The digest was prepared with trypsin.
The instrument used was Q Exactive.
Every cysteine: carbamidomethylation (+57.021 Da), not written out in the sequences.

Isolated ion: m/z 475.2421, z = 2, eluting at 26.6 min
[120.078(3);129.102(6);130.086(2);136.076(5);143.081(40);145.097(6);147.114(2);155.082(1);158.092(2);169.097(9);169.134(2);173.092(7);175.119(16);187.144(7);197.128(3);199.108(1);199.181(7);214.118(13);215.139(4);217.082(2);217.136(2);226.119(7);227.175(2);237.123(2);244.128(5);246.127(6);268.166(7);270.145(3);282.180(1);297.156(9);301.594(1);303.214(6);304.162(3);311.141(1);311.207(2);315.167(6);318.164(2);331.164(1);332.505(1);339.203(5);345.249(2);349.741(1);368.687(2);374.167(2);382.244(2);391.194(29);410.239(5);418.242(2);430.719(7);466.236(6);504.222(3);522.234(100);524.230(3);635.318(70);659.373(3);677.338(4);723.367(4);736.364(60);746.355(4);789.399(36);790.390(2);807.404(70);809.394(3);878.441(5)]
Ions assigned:
522.23 y(4)
807.40 y(7)
635.32 y(5)
736.36 y(6)
143.08 b(2)
789.40 y(7)-H2O
391.19 y(3)
175.12 y(1)
214.12 b(3)
297.16 b(4)-H2O
430.72 y(8)-H2O++
173.09 int AT
187.14 int TL-CO
226.12 int AAT-H2O
315.17 b(4)
145.10 int AT-CO
466.24 parent-H2O++
410.24 b(5)-H2O
244.13 int AAT
878.44 y(8)
215.14 int TL
197.13 int TL-H2O
304.16 y(2)
504.22 y(4)-H2O
318.16 y(5)++
158.09 y(1)-NH3
217.08 int SE
374.17 y(3)-NH3
368.69 y(6)++
155.08 int AT-H2O
Proposed peptide: AAATLMSER
Estimated confidence: 0.99
PTMs: none
Precursor mass error: -0.2 ppm
Intensity explained: 83%
Backbone bonds with an ion: 8 of 8
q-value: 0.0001
Neutral mass: 948.470 Da
Stretches of unproven order: none